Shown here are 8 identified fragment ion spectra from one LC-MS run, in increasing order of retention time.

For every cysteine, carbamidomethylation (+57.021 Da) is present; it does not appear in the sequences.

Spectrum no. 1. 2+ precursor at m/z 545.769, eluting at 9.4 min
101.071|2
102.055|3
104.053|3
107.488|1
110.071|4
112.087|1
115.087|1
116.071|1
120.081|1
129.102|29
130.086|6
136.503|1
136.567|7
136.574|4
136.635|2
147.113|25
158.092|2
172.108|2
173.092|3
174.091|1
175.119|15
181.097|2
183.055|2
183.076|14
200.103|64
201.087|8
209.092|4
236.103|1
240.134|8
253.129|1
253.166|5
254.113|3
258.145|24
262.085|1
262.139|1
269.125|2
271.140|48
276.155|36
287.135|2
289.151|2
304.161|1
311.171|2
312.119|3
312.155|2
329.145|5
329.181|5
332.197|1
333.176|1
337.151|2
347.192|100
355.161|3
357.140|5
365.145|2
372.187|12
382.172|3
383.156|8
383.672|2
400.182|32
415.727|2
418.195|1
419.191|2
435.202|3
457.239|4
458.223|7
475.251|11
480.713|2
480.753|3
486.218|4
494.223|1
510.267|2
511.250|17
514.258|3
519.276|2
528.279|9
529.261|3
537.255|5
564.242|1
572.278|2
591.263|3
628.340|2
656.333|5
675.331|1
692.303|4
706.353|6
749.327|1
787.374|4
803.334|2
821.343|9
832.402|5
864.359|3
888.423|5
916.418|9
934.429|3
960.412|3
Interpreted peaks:
175.119  y1
304.161  y2
435.202  y3
564.242  y4
692.303  y5
821.343  y6
656.333  b5
787.374  b6
916.418  b7
158.092  y1-NH3
287.135  y2-NH3
803.334  y6-H2O
960.412  y7-NH3
480.713  y7-NH3²⁺
253.166  b2-NH3
510.267  b4-NH3
628.340  a5
888.423  a7
537.255  p-NH3²⁺
101.071  Q immonium
102.055  E immonium
104.053  M immonium
112.087  R-NH3 immonium
Suggested sequence: LREQEMER
Reliability: fairly high, 90%
Residues the ladder does not order: L1-R2

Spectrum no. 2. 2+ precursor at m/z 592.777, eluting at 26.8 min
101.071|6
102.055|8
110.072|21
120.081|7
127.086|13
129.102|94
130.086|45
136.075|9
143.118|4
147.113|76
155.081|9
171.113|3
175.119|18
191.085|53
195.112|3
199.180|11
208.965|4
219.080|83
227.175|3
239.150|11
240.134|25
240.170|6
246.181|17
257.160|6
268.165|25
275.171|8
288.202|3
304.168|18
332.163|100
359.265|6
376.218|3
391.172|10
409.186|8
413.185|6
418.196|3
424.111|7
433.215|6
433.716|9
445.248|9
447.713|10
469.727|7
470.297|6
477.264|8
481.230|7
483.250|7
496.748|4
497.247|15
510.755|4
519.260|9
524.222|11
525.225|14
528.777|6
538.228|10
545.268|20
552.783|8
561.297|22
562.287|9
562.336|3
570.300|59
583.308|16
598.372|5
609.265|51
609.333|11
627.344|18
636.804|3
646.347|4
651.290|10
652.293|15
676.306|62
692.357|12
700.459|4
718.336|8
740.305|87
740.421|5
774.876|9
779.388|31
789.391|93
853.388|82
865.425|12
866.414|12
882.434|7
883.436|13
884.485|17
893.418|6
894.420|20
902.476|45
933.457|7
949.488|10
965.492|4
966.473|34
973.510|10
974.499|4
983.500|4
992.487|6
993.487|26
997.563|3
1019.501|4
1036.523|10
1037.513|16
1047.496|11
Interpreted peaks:
175.119  y1
409.186  y3
538.228  y4
609.265  y5
740.305  y6
853.388  y7
966.473  y8
1037.513  y9
519.260  y9²⁺
219.080  b2
332.163  b3
445.248  b4
391.172  y3-H2O
545.268  y5-CH4SO
676.306  y6-CH4SO
789.391  y7-CH4SO
418.196  y7-H2O²⁺
902.476  y8-CH4SO
973.510  y9-CH4SO
1019.501  y9-H2O
155.081  b2-CH4SO
268.165  b3-CH4SO
191.085  a2
304.168  a3
102.055  E immonium
Suggested sequence: M(+15.99)ALLMAEM(+15.99)SR
Reliability: high, 99%
Protein match: Vinculin (VCL, P18206) | Residues the ladder does not order: M8-S9

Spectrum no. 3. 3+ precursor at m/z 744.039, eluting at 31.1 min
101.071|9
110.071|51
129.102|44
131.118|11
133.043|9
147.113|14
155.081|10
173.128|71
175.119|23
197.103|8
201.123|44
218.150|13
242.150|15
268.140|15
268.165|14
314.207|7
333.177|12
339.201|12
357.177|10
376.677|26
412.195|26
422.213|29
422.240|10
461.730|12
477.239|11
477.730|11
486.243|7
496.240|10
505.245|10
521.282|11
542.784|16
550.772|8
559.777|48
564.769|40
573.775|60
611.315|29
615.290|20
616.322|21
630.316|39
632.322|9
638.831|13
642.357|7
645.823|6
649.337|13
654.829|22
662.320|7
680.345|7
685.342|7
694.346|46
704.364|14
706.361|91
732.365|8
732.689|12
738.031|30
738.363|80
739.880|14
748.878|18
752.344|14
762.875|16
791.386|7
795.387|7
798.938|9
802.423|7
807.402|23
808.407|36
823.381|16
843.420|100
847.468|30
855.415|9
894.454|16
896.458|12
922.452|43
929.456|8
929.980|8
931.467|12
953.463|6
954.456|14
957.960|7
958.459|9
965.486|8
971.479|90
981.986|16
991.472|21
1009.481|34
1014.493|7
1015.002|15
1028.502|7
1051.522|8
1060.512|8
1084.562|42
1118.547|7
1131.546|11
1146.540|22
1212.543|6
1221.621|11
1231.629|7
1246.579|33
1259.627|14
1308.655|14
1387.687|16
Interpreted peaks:
175.119  y1
521.282  y4
649.337  y5
706.361  y6
843.420  y7
422.213  y7²⁺
971.479  y8
1084.562  y9
542.784  y9²⁺
1221.621  y10
611.315  y10²⁺
1308.655  y11
654.829  y11²⁺
704.364  y12²⁺
739.880  y13²⁺
808.407  y14²⁺
981.986  y17²⁺
268.140  b2
486.243  b4
615.290  b5
752.344  b6
376.677  b6²⁺
823.381  b7
412.195  b7²⁺
922.452  b8
461.730  b8²⁺
1009.481  b9
505.245  b9²⁺
1146.540  b10
573.775  b10²⁺
1259.627  b11
630.316  b11²⁺
1387.687  b12
694.346  b12²⁺
762.875  b13²⁺
791.386  b14²⁺
855.415  b15²⁺
1028.502  b18²⁺
954.456  y8-NH3
477.730  y8-NH3²⁺
645.823  y11-H2O²⁺
1051.522  y18-NH3²⁺
991.472  b9-H2O
496.240  b9-H2O²⁺
564.769  b10-H2O²⁺
685.342  b12-H2O²⁺
795.387  a7
894.454  a8
1118.547  a10
1231.629  a11
738.031  p-H2O³⁺
738.363  p-NH3³⁺
242.150  internal LQ
101.071  Q immonium
110.071  H immonium
Suggested sequence: (-17.03)-QRAFEHAVSHLQHGQFQAR
Reliability: high, 99%
Protein match: Perilipin-4 (PLIN4, Q96Q06) | Residues the ladder does not order: Q1-R2, A3-F4, F16-A18

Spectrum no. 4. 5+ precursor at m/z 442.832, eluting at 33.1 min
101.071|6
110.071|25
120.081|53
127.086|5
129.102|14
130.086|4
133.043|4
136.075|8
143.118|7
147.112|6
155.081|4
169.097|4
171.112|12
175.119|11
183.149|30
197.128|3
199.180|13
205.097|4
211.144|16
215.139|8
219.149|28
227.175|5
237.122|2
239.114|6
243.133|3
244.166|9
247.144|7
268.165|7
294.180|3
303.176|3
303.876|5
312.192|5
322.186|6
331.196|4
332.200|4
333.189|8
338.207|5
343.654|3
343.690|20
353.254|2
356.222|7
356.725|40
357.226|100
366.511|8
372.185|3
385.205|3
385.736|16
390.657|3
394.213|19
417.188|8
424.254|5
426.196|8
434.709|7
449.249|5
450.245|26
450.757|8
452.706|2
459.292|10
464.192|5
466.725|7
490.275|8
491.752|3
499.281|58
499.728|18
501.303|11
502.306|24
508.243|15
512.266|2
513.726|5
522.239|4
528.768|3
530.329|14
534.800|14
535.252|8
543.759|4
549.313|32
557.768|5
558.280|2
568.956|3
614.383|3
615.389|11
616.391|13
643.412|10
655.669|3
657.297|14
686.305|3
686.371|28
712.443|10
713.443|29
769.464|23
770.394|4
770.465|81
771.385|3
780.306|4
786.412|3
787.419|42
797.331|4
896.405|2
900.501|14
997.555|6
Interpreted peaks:
175.119  y1
303.176  y2
450.245  y3
549.313  y4
686.371  y5
343.690  y5²⁺
787.419  y6
394.213  y6²⁺
900.501  y7
450.757  y7²⁺
997.555  y8
499.281  y8²⁺
333.189  y8³⁺
534.800  y9²⁺
247.144  b2
512.266  b5
522.239  b9²⁺
770.394  y6-NH3
385.205  y6-H2O²⁺
490.275  y8-H2O²⁺
513.726  b9-NH3²⁺
219.149  a2
268.165  internal VAP
294.180  internal PLT-H2O
312.192  internal PLT
449.249  internal PLTH
101.071  Q immonium
110.071  H immonium
120.081  F immonium
133.043  C(cam) immonium
Suggested sequence: VFGAHKDCQVAPLTHVFQR
Reliability: high, 99%
Protein match: Tripartite motif-containing protein 55 (TRIM55, Q9BYV6) | Residues the ladder does not order: V1-F2, G3-H5, K6-Q9

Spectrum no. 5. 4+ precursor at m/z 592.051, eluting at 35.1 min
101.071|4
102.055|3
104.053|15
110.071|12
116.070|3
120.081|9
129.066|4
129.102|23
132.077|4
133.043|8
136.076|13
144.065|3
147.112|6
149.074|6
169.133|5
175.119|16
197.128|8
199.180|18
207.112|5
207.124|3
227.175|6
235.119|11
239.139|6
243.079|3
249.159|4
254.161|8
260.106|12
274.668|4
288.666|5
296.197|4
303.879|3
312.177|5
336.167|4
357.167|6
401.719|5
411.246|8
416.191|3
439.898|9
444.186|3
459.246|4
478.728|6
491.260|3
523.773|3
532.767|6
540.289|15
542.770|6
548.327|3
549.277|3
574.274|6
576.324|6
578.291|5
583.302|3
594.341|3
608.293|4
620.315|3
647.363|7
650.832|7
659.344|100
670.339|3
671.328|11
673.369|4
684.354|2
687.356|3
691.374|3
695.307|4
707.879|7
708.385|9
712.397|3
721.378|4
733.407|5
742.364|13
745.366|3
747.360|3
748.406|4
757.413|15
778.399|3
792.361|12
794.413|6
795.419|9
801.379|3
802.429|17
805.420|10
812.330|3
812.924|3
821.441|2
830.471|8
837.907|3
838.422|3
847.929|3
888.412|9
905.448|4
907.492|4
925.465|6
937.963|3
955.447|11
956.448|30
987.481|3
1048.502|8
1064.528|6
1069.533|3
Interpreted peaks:
175.119  y1
312.177  y2
411.246  y3
540.289  y4
671.328  y5
336.167  y5²⁺
742.364  y6
1064.528  y9
532.767  y9²⁺
659.344  y11²⁺
439.898  y11³⁺
745.366  y13²⁺
837.907  y16²⁺
937.963  y18²⁺
144.065  b1
491.260  b4
578.291  b5
691.374  b6
805.420  b8
1048.502  b11
847.929  b17²⁺
650.832  y11-NH3²⁺
239.139  b2-H2O
673.369  b6-H2O
116.070  a1
549.277  internal PHSLGG
576.324  internal PRPPQ
647.363  internal PRPPQA
101.071  Q immonium
102.055  E immonium
104.053  M immonium
110.071  H immonium
Suggested sequence: (+42.01)-TLPHSLGGAGDPRPPQAMEVHR
Reliability: high, 99%
Protein match: Myomesin-3 (MYOM3, Q5VTT5) | Residues the ladder does not order: L2-H4, G10-D11, P12-R13, P14-Q16

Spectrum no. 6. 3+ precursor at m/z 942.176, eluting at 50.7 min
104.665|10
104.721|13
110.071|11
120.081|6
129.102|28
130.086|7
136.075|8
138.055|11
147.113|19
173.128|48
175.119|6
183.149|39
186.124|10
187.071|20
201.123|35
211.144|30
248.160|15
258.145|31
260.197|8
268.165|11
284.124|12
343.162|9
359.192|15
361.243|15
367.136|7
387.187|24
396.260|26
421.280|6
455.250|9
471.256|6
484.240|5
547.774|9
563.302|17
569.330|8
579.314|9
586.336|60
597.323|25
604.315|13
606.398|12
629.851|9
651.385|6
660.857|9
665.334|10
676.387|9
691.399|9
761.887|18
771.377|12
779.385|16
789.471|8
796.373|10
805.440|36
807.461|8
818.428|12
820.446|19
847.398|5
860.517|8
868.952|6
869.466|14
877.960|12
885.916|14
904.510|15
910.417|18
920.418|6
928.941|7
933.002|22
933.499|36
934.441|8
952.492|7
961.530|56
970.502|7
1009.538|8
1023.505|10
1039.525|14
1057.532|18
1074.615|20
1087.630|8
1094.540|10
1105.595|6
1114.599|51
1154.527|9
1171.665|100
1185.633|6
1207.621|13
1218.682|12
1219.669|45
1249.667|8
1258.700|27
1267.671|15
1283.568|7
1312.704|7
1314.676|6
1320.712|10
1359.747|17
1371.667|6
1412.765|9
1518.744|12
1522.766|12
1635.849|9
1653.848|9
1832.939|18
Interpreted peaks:
147.113  y1
260.197  y2
691.399  y7
805.440  y8
904.510  y9
961.530  y10
1074.615  y11
1171.665  y12
586.336  y12²⁺
1258.700  y13
629.851  y13²⁺
1359.747  y14
1832.939  y19
1009.538  y21²⁺
1114.599  y23²⁺
1219.669  y25²⁺
1312.704  y27²⁺
201.123  b2
258.145  b3
387.187  b4
484.240  b5
597.323  b6
807.461  b8
1653.848  b17
129.102  y1-H2O
130.086  y1-NH3
1105.595  y23-H2O²⁺
579.314  b6-H2O
1635.849  b17-H2O
818.428  b17-H2O²⁺
952.492  b20-NH3²⁺
173.128  a2
359.192  a4
569.330  a6
1412.765  p²⁺
183.149  internal PL-CO
186.124  internal GK
187.071  internal GE
211.144  internal PL
268.165  internal PIG
284.124  internal GEP
343.162  internal PASS
396.260  internal PIGK
421.280  internal PLPI
606.398  internal PLPIGK
Suggested sequence: SLGEPLPIGKPASSMTSPLGVNSSASVIK
Reliability: high, 99%
Protein match: Nascent polypeptide-associated complex subunit alpha, muscle-specific form (NACA, E9PAV3) | Residues the ladder does not order: S1-L2, P7-I8, G9-K10, P11-M15, S23-V27

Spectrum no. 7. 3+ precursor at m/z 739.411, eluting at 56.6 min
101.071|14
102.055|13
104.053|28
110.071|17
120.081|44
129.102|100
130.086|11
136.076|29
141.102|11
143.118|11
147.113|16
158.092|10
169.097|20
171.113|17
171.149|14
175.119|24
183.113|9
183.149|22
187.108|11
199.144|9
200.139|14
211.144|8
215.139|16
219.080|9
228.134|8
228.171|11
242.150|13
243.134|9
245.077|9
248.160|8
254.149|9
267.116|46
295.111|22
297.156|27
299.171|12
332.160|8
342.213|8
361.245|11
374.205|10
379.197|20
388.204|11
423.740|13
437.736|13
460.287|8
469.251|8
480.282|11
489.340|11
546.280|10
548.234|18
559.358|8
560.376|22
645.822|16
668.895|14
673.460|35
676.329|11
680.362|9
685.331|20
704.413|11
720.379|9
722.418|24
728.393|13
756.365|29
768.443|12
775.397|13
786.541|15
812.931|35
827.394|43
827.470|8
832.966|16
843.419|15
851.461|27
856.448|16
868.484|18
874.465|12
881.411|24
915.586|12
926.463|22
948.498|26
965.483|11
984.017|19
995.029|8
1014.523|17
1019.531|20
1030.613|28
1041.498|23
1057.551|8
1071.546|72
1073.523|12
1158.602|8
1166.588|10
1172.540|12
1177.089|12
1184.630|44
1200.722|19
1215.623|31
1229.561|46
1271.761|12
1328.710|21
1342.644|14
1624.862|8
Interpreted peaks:
147.113  y1
248.160  y2
361.245  y3
489.340  y4
560.376  y5
673.460  y6
786.541  y7
915.586  y8
1030.613  y9
1200.722  y11
1271.761  y12
995.029  y18²⁺
228.171  b2
342.213  b3
1073.523  b10
129.102  y1-H2O
130.086  y1-NH3
211.144  b2-NH3
102.055  E immonium
104.053  M immonium
Suggested sequence: VKNLTEEMAGLDEIIAKLTK
Reliability: high, 99%
Residues the ladder does not order: V1-K2, L4-M8

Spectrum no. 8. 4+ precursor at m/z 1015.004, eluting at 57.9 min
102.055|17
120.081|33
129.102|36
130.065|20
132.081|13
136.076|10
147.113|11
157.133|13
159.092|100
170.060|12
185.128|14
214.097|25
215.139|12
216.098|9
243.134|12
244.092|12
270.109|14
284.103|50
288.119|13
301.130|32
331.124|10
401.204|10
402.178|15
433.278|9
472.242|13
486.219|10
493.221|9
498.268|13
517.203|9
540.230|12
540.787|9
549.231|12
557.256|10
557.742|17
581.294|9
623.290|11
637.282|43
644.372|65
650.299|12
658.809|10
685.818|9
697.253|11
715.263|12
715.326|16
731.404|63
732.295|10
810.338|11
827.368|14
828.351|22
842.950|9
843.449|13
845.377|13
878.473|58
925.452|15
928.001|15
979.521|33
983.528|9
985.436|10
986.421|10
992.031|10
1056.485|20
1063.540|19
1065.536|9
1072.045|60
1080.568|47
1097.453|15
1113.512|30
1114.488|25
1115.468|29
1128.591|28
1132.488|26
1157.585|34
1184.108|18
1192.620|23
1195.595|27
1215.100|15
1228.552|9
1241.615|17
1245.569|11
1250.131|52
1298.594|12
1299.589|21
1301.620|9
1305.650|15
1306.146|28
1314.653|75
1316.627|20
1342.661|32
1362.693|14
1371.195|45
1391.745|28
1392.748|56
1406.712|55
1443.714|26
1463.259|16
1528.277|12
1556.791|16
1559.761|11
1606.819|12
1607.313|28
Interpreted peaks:
147.113  y1
433.278  y4
644.372  y6
731.404  y7
878.473  y8
979.521  y9
1080.568  y10
540.787  y10²⁺
1195.595  y11
1342.661  y12
1443.714  y13
1556.791  y14
842.950  y15²⁺
928.001  y17²⁺
992.031  y18²⁺
1072.045  y19²⁺
1128.591  y20²⁺
1192.620  y21²⁺
1250.131  y22²⁺
1314.653  y23²⁺
1371.195  y24²⁺
1406.712  y25²⁺
1463.259  y26²⁺
1606.819  y29²⁺
301.130  b2
402.178  b3
517.203  b4
732.295  b6
845.377  b7
1132.488  b10
1245.569  b11
129.102  y1-H2O
1063.540  y10-NH3
1184.108  y21-NH3²⁺
1241.615  y22-NH3²⁺
1305.650  y23-H2O²⁺
1306.146  y23-NH3²⁺
284.103  b2-NH3
715.263  b6-NH3
827.368  b7-H2O
828.351  b7-NH3
985.436  b9-H2O
986.421  b9-NH3
1114.488  b10-H2O
1115.468  b10-NH3
1228.552  b11-NH3
1298.594  b12-H2O
1299.589  b12-NH3
157.133  internal IA-CO
185.128  internal IA
215.139  internal TL
216.098  internal NT
243.134  internal EI
244.092  internal DQ
270.109  internal GTE-H2O
288.119  internal GTE
331.124  internal NTD
401.204  internal LGTE
486.219  internal IEDQ
498.268  internal PNTGK
102.055  E immonium
120.081  F immonium
159.092  W immonium
843.449  y15²⁺ M+1
1607.313  y29²⁺ M+1
Suggested sequence: WNTDNTLGTEIAIEDQICQGLKLTFDTTFSPNTGKK
Reliability: high, 99%
Protein match: Non-selective voltage-gated ion channel VDAC2 (VDAC2, P45880) | Residues the ladder does not order: W1-N2, N5-T6, G8-E10, G20-L21, P31-N32, T33-K35

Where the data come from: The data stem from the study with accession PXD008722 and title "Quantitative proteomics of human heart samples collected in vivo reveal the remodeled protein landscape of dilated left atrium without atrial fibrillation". In terms of species, the sample is from Homo sapiens. Cleavage enzyme: trypsin. Instrument: Q Exactive, HCD.